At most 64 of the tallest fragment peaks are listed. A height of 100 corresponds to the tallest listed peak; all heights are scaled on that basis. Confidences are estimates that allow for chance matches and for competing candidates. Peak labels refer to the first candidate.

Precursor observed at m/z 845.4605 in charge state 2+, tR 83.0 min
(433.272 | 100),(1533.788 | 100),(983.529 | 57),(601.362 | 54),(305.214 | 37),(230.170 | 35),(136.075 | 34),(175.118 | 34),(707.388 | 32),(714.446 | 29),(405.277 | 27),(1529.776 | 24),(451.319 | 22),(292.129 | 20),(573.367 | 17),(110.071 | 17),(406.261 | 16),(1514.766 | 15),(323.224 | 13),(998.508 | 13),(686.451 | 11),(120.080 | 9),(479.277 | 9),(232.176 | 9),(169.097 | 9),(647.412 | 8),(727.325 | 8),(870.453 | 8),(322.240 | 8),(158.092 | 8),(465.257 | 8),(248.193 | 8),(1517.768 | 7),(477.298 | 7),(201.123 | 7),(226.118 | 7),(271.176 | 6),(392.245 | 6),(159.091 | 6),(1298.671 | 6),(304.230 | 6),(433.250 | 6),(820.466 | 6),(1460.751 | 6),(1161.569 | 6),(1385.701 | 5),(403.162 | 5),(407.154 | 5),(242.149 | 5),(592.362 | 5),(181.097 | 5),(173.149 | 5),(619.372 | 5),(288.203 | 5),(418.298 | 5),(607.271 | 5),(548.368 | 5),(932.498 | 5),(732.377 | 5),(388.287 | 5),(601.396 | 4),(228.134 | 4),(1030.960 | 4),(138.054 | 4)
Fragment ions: 136.08 Y immonium, 158.09 y_1-NH3, 175.12 y_1, 271.18 y_2-NH3, 288.20 y_2, 305.21 intact tag, 392.25 b_1, 407.15 internal-DYQ, 479.28 b_2, 592.36 b_3, 707.39 b_4, 820.47 y_6, 870.45 b_5, 983.53 y_7, 998.51 b_6, 1161.57 b_7, 1298.67 y_10
Match: (+304.21)-SSIDYQYQLLR (confidence 99%)
Modified residues: a TMTpro tag on the N-terminus; Elemental formula: C70[13C]7H121N17[15N]2O23; Calculated monoisotopic mass: 1688.9058 Da; Cleavages seen: 9 of 10; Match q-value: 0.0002; From protein: CCR4-NOT transcription complex subunit 8 (Cnot8, Q9D8X5); Protein's organism: Mus musculus; Observed mass: 1688.906 Da; Residues the ladder does not order: Q8-L9

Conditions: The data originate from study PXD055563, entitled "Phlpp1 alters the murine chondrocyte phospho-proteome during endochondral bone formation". The sample material stems from Mus musculus. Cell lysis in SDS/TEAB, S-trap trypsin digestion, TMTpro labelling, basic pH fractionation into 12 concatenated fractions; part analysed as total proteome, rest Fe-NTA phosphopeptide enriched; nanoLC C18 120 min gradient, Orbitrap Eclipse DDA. The sample: material: chondrocytes; extract: total protein (unenriched); fraction: 04. Proteolysis: trypsin.